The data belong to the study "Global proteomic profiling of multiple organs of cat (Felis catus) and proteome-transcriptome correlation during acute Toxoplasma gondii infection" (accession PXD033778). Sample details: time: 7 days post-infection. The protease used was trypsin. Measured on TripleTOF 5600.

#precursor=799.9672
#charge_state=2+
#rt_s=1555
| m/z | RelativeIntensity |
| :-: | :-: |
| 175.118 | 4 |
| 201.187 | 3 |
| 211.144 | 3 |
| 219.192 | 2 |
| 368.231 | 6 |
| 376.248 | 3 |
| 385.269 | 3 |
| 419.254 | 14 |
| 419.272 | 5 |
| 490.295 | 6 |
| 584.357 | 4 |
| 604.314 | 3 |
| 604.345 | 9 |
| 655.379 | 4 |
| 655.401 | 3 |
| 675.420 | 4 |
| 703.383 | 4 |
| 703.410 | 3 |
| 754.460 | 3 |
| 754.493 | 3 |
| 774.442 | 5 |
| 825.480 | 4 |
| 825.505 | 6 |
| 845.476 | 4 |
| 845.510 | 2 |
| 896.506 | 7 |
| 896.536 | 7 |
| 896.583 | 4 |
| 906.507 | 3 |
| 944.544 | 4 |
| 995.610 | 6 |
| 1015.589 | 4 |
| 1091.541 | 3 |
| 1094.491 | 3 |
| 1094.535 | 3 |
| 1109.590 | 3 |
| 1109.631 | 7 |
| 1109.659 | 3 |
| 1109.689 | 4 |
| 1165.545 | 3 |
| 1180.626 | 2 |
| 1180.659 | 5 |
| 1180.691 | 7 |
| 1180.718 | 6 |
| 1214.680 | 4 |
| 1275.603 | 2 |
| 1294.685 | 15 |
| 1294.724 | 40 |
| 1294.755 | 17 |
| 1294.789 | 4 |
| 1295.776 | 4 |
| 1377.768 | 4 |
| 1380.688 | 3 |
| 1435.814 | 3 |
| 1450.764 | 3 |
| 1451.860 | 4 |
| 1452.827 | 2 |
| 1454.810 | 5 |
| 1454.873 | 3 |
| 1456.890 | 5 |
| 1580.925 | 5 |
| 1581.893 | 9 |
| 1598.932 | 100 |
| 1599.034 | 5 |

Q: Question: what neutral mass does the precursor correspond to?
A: By the relation M = (m/z − 1.00728) × 2, M is 1597.920 Da.

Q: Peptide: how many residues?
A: Length: 13 residues.

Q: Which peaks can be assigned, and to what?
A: y1 = 175.118 | y3-NH3 = 368.231 | b1 = 419.254 | b2 = 490.295 | y5 = 584.357 | b3 = 604.345 | y6 = 655.379 | b4 = 703.410 | y7 = 754.460 | b5 = 774.442 | y8 = 825.505 | b6 = 845.476 | y9 = 896.536 | b7 = 944.544 | y10 = 995.610 | b8 = 1015.589 | y11 = 1109.631 | y12 = 1180.691 | b10 = 1214.680 | b11-NH3 = 1294.724 | precursor = 1598.932

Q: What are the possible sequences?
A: (itraq8)-NANVAAVAAQPLR
Confidence: firm

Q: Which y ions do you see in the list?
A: y1, y5, y6, y7, y8, y9, y10, y11 and y12.

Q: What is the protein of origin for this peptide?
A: Apolipoprotein E (NOP53, A0ABI7Y5R7), residues 423 to 435.